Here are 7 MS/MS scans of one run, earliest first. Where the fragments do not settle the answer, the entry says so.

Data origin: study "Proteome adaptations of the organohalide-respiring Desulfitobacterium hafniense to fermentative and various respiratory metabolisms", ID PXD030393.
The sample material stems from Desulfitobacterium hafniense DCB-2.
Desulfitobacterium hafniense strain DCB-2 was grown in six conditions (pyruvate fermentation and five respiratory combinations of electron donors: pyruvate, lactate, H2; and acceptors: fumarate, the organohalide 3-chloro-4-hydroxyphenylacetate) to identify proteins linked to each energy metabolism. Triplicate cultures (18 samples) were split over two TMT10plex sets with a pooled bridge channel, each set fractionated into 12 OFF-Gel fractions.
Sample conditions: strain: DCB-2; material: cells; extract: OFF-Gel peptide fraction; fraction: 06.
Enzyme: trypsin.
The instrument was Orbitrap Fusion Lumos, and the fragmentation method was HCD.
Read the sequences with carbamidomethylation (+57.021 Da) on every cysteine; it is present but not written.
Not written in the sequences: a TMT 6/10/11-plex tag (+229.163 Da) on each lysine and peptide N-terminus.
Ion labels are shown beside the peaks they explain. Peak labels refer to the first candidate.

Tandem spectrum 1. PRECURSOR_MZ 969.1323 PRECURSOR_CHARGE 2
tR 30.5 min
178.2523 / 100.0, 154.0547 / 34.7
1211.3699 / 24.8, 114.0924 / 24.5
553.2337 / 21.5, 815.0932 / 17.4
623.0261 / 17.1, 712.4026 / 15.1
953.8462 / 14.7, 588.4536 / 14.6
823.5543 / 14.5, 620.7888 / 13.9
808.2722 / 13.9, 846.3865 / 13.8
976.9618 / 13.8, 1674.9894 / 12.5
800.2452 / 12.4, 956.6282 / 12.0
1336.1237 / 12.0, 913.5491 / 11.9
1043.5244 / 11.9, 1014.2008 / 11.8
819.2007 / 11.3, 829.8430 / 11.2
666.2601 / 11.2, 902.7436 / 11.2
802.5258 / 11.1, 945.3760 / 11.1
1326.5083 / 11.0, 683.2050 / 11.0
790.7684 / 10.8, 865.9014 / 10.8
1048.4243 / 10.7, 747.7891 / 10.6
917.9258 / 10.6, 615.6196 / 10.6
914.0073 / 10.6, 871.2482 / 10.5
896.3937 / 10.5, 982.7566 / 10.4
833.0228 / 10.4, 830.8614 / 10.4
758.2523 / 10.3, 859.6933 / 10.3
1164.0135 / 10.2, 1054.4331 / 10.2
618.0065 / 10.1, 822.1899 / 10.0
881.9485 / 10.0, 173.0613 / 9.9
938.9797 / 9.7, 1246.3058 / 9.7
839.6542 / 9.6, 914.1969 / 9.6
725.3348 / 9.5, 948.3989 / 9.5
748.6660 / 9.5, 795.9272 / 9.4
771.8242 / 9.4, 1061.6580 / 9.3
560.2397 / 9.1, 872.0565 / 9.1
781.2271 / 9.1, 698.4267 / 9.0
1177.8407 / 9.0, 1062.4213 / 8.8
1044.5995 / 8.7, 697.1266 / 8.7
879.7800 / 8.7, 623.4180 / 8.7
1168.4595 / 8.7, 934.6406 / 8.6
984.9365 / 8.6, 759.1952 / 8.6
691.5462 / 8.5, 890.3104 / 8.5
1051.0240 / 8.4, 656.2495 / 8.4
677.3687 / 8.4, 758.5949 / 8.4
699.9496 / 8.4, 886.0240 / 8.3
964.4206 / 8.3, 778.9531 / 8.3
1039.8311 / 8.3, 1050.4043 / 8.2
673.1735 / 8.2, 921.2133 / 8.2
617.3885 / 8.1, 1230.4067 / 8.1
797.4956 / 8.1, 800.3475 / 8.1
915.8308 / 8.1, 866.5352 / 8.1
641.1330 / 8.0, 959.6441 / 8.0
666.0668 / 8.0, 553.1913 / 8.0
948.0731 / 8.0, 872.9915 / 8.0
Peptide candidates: no confident match

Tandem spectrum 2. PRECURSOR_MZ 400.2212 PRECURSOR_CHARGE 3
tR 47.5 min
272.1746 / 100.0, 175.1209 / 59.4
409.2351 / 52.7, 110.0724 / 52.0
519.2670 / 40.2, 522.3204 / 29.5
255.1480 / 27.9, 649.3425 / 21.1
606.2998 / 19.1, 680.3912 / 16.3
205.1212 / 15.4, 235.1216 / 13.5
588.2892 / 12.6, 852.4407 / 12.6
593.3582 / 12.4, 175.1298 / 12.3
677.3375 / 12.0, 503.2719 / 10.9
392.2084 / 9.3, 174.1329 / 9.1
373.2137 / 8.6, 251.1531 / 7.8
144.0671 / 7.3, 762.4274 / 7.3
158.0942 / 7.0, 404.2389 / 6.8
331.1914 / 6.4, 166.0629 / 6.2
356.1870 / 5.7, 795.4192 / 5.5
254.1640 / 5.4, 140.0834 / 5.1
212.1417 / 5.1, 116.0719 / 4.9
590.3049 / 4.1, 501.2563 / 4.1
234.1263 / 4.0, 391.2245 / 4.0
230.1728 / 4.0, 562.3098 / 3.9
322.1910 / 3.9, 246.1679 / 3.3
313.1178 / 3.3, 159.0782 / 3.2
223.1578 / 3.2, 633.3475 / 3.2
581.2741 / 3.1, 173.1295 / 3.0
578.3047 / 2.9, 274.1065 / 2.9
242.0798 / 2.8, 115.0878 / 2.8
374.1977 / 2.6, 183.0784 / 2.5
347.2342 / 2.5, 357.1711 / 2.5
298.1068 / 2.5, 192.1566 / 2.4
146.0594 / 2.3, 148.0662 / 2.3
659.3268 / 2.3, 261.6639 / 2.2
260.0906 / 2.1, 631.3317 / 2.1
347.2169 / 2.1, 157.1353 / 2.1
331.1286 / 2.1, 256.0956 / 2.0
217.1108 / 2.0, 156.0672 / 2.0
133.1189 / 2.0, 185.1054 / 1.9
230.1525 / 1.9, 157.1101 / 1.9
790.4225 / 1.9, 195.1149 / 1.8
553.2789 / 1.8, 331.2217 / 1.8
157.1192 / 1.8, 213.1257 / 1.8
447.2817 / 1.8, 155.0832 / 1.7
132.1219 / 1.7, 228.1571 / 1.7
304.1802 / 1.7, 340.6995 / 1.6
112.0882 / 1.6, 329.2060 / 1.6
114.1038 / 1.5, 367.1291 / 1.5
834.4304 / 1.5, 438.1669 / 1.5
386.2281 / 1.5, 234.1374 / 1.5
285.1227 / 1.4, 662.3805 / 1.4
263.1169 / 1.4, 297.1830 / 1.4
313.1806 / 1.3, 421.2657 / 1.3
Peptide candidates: no peptide assigned

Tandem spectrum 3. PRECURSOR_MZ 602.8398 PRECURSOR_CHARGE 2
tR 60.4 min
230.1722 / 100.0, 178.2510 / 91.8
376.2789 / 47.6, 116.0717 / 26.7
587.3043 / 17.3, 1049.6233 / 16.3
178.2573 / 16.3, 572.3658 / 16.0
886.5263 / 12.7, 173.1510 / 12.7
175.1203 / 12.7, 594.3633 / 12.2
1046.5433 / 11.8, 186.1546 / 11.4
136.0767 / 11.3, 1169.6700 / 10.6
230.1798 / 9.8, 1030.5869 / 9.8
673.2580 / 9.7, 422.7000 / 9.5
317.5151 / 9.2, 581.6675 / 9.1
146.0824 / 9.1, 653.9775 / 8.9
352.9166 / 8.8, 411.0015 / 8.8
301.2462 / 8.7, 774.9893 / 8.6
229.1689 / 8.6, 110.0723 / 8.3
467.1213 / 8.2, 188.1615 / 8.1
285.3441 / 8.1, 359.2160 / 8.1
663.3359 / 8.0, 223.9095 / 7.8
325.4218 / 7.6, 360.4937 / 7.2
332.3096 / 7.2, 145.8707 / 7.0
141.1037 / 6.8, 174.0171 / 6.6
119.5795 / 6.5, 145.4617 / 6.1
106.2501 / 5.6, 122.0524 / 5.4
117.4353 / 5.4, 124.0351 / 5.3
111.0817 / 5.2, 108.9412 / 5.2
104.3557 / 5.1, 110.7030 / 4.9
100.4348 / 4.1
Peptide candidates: unidentified

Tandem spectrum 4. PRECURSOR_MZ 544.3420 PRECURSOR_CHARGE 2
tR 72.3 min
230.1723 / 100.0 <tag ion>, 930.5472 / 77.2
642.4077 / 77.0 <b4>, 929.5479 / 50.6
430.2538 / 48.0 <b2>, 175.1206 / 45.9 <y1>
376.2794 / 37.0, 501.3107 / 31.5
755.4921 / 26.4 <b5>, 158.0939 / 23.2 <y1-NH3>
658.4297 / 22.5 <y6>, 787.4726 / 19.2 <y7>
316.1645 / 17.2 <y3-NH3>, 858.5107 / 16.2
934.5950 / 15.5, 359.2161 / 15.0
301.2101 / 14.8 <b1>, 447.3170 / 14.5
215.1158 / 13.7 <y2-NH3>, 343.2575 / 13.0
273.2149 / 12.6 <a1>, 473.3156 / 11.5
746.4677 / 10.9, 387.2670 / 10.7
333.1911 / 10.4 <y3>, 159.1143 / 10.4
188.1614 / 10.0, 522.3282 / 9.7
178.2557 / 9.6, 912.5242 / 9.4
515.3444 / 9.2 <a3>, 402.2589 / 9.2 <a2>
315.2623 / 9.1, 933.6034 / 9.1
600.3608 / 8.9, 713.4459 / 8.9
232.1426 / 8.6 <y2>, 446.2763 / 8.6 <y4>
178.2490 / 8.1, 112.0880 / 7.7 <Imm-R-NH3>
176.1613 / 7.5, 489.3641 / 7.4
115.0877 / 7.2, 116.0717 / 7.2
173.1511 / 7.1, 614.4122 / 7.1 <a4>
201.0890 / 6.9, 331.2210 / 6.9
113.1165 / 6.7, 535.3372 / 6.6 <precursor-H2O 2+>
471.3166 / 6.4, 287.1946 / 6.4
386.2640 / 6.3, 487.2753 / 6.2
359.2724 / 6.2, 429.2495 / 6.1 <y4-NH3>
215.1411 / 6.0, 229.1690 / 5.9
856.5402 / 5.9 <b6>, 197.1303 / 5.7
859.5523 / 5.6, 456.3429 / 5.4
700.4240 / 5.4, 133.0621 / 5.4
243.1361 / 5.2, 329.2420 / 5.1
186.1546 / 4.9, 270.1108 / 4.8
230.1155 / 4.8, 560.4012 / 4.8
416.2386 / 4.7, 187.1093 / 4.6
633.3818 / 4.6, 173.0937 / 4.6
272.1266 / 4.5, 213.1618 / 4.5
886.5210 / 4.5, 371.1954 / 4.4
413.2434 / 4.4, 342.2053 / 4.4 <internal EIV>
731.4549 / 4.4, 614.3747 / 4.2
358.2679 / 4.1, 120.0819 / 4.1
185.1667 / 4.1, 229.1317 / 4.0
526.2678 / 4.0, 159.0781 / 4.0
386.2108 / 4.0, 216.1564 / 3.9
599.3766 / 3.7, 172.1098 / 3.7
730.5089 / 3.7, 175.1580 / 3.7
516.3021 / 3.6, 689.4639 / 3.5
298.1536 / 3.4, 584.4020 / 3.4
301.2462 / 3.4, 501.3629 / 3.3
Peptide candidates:
1. AEIVITGR: 0.85
Formula: C45[13C]4H87N12[15N]O14
Calculated mass: 1086.6600 Da
Backbone bonds with an ion: 6 of 7
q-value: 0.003

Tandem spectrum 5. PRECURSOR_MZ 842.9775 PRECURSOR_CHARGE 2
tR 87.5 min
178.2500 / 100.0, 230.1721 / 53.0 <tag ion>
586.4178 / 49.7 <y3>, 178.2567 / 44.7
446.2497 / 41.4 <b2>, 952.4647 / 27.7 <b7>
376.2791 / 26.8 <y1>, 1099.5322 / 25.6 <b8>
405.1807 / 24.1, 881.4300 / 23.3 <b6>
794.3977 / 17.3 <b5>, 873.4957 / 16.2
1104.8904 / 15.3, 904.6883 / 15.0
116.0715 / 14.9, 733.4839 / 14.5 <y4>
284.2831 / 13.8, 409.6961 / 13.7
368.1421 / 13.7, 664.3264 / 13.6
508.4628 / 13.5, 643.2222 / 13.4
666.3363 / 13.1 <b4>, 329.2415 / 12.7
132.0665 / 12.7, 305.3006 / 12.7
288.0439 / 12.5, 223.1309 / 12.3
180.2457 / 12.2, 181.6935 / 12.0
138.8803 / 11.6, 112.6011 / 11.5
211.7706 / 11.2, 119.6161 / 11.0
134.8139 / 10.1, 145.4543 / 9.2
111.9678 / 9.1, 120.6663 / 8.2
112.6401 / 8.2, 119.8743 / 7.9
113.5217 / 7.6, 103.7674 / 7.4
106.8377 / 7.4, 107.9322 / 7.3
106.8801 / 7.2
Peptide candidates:
1. TDYGQSAFPLK: 0.95
Formula: C72[13C]8H123N15[15N]2O22
Calculated mass: 1683.9238 Da
Backbone bonds with an ion: 7 of 10
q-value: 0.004

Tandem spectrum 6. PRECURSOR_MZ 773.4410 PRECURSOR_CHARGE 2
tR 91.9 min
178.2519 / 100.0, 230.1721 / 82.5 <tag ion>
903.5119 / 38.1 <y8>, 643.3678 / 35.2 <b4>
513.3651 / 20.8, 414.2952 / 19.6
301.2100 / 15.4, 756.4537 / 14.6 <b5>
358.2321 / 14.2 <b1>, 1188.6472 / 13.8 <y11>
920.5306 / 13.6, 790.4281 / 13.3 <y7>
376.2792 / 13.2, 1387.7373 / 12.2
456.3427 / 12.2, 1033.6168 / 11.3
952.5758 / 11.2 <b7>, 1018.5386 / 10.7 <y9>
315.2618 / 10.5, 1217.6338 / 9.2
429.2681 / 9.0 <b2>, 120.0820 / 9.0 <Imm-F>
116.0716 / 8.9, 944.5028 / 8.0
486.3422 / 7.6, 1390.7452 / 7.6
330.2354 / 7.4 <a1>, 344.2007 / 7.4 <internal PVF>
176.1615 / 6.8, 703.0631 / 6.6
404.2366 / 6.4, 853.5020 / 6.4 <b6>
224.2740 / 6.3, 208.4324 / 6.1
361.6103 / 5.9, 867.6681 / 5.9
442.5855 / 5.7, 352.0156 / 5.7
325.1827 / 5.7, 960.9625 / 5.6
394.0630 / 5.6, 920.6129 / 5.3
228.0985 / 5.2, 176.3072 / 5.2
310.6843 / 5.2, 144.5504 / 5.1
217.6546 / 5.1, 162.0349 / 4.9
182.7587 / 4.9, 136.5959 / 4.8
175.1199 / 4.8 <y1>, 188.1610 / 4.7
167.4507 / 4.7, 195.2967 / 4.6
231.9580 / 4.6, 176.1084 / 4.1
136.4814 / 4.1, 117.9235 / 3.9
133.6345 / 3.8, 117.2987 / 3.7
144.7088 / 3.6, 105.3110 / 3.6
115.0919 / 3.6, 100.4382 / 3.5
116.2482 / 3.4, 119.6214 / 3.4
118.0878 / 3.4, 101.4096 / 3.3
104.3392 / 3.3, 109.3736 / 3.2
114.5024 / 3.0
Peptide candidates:
1. QAVDLPVFASNR: 0.95
Formula: C66[13C]4H113N18[15N]O20
Calculated mass: 1544.8514 Da
Backbone bonds with an ion: 8 of 11
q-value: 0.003

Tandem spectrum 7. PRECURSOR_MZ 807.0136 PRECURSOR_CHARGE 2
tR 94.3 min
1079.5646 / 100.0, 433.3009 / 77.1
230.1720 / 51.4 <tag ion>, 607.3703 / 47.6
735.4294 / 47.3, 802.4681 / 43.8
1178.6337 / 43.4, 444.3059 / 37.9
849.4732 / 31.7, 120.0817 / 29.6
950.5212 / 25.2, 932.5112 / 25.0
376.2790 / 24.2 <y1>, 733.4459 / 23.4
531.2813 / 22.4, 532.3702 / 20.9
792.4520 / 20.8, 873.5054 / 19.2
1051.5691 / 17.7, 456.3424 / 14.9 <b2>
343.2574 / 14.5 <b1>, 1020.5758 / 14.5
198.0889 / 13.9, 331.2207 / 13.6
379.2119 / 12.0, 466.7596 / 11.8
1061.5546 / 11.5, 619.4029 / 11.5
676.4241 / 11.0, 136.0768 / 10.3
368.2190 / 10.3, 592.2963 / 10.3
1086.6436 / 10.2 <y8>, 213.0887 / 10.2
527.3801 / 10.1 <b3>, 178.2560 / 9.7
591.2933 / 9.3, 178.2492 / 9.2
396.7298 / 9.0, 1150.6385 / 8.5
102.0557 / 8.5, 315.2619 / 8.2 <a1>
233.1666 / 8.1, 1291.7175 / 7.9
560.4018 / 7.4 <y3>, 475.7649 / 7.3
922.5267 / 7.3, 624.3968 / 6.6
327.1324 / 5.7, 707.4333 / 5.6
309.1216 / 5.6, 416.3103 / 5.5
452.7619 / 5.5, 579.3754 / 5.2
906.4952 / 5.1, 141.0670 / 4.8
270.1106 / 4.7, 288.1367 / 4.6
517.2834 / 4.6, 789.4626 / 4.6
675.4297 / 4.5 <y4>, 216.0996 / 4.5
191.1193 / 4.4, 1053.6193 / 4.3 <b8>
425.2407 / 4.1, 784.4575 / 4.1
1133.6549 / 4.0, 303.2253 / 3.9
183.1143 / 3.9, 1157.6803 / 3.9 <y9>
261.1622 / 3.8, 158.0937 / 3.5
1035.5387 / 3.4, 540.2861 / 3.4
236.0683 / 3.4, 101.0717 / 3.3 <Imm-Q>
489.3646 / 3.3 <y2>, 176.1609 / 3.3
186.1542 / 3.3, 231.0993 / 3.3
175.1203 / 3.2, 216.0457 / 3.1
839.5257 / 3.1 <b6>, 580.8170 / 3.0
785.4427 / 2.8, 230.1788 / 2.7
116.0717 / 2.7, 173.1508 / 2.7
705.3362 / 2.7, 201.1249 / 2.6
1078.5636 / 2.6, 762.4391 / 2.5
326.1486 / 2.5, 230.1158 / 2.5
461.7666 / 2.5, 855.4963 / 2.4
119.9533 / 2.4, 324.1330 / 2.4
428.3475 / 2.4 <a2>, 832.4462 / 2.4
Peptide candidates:
1. LLAPSQVDAIK: 0.90
Formula: C68[13C]8H131N15[15N]2O20
Calculated mass: 1611.9965 Da
Backbone bonds with an ion: 8 of 10
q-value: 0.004